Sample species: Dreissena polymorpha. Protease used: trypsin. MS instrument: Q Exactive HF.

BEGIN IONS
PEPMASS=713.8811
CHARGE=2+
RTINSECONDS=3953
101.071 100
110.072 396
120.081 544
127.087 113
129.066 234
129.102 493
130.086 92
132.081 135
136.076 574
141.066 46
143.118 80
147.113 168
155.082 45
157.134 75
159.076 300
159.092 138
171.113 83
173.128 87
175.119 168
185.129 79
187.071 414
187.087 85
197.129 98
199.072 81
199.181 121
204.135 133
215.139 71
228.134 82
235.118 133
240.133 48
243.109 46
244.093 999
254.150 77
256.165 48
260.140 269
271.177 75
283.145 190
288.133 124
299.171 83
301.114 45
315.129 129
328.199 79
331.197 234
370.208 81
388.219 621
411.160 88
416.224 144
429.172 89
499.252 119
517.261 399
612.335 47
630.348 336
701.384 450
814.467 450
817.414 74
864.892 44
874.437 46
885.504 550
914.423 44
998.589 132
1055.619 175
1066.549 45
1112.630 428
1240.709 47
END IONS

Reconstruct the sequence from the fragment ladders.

For the precursor at m/z 713.8811 in charge state 2+, the neutral mass is 1425.748 Da.

The y-ion series, read from the C-terminus, with a start of 19.018 (water plus a proton):
y1 147.113: +128.095 = K
y3 331.197: +184.084 = maybe P + S; order not shown
y4 388.219: +57.022 = G
y5 517.261: +129.042 = E
y6 630.348: +113.087 = L/I
y7 701.384: +71.036 = A
y8 814.467: +113.083 = L/I
y9 885.504: +71.037 = A
y10 998.589: +113.085 = L/I
y11 1055.619: +57.030 = G
y12 1112.630: +57.011 = G
From the end of the y ladder to the whole peptide (MH+): 314.12 = maybe Q + W; order not shown

Here is the b series, read from the N-terminus and starting from a proton (1.007):
b? 187.071: +186.064 = maybe W, or A + D, or E + G; order not shown
b? 244.093: +57.022 = G
b? 315.129: +71.036 = A
b? 429.172: +114.043 = a mass that would fit N, or G + G

That gives [186.064]GAGGLALALEG[184.084]K; these steps do not settle the rest. Any L could be I.

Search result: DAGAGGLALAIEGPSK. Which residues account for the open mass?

DA accounts for the 186.064 gap (calc. 186.064).
PS accounts for the 184.084 gap (calc. 184.085).
The peptide's calculated mass is 1425.746 Da.

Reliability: 0.99
Identified fragments: internal AG-CO at 101.071, internal GP-CO at 127.087, internal AG at 129.066, y1-H2O at 129.102, y1-NH3 at 130.086, internal GL-CO at 143.118, y1 at 147.113, internal GP at 155.082, internal LA-CO at 157.134, a2 at 159.076, internal GL at 171.113, internal LA at 185.129, b2 at 187.071, internal GGL at 228.134, internal GAGG at 243.109, b3 at 244.093, internal ALA at 256.165, internal AGGL at 299.171, b4 at 315.129, y3 at 331.197, y4-H2O at 370.208, y4 at 388.219, b6-H2O at 411.160, b6 at 429.172, y5-H2O at 499.252, y5 at 517.261, y6-H2O at 612.335, y6 at 630.348, y7 at 701.384, y8 at 814.467, y9 at 885.504, y10 at 998.589, y11 at 1055.619, y12 at 1112.630